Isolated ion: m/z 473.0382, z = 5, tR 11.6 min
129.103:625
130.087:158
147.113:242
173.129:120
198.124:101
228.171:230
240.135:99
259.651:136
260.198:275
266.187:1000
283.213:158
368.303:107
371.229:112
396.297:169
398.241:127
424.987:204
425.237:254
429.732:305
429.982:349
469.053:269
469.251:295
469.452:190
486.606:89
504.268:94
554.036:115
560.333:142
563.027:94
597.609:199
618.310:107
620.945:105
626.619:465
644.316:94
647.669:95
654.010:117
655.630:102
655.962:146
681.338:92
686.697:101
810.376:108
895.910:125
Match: (ac)-LKLSSGNEENKKEEDNDEIK
ID confidence: 0.90
PTMs: acetylation on the N-terminus
Chemical formula: C97H161N27O41
Calculated mass: 2360.1343 Da
Precursor mass error: +8.6 ppm
Intensity explained: 49%
Peak identities: 147.113: y1, 260.198: y2, 504.268: y4, 618.310: y5, 681.338: y11++, 810.376: y13++, 895.910: y15++, 597.609: y15+++, 626.619: y16+++, 655.630: y17+++, 129.103: y1-H2O, 130.087: y1-NH3, 371.229: y3-H2O, 266.187: b2-H2O, 655.962: y17+++ 13C

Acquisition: The biological material was derived from Homo sapiens. The enzyme used for digestion was trypsin. Dissociation method: HCD.